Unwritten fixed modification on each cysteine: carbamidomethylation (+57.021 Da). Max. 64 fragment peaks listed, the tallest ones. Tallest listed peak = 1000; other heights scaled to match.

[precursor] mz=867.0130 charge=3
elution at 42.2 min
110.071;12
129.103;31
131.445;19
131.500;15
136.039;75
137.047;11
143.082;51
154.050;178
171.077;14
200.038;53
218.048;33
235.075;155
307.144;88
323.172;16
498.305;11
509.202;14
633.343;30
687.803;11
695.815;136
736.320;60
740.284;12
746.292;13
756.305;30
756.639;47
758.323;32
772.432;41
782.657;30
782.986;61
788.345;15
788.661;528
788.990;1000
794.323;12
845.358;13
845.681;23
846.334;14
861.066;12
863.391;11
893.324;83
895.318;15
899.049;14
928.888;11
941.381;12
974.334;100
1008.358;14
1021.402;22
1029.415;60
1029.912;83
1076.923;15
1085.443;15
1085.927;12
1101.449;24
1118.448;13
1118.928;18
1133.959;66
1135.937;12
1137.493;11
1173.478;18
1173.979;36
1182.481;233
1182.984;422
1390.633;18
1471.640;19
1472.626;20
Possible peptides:
1) SM(+15.99)PPQCSCEDIRLN(+0.98)SCHSDCK selected as M+1 - 0.90
Mods: oxidation on M2 and deamidation on N14
Formula: C99H160N32O40S5
Bond coverage: 10 of 20
Measured neutral mass: 2598.017 Da (M+1 peak)
Order taken from the database: S1-M2, S7-D10, I11-L13, S15-H17, S18-D19, C20-K21
Assigned peaks: imm(H) at 110.071; y1-18 at 129.103; b2-64 at 171.077; b2 at 235.075; y2 at 307.144; internal PPQ at 323.172; internal DIRL at 498.305; y4 at 509.202; y11^2 at 695.815; y18^3 at 756.305; y18^3 iso1 at 756.639; y19^3 at 788.661; y19^3 iso1 at 788.990; y7 at 893.324; y15^2 at 941.381; y8 at 1008.358; y16^2 at 1021.402; y17-17^2 at 1076.923; y17^2 at 1085.443; y18^2 at 1133.959; y19-18^2 at 1173.478; y19-17^2 at 1173.979; y19^2 at 1182.481; y19^2 iso1 at 1182.984; y11 at 1390.633

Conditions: Experimental condition: material: tempeh; extract: SDS lysate, S-Trap tryptic peptides. Digestion enzyme: trypsin. Instrument: Orbitrap Exploris 480; fragmentation: HCD.